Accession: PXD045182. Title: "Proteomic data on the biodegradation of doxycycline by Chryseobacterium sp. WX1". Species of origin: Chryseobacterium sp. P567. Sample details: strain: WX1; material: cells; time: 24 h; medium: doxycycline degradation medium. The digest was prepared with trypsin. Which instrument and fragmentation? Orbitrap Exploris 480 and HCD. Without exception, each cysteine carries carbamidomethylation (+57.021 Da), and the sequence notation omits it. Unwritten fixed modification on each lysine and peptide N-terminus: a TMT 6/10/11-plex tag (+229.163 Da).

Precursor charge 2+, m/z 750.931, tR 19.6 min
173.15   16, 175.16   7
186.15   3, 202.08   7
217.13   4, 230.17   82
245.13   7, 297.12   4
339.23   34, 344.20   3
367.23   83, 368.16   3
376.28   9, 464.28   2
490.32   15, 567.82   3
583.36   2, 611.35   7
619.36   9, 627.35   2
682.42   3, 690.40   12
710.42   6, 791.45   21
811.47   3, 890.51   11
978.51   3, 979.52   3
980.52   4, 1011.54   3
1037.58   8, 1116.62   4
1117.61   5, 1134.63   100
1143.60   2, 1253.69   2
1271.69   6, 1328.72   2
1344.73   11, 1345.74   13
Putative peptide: HPFVTAENK, probability 0.99
From protein: Fumarate hydratase class II (fumC, A0A411DP64) | Protein positions: 256-264 | Order not shown by the fragments: none
Peak annotations:
mz,ion
217.13,PF-CO internal
230.17,intact tag
245.13,PF internal
339.23,a1
344.20,PFV internal
367.23,b1
376.28,y1
464.28,b2
490.32,y2
567.82,y8++
583.36,a3
611.35,b3
619.36,y3
682.42,a4
690.40,y4
710.42,b4
791.45,y5
811.47,b5
890.51,y6
1011.54,b7
1037.58,y7
1116.62,y8-H2O
1117.61,y8-NH3
1134.63,y8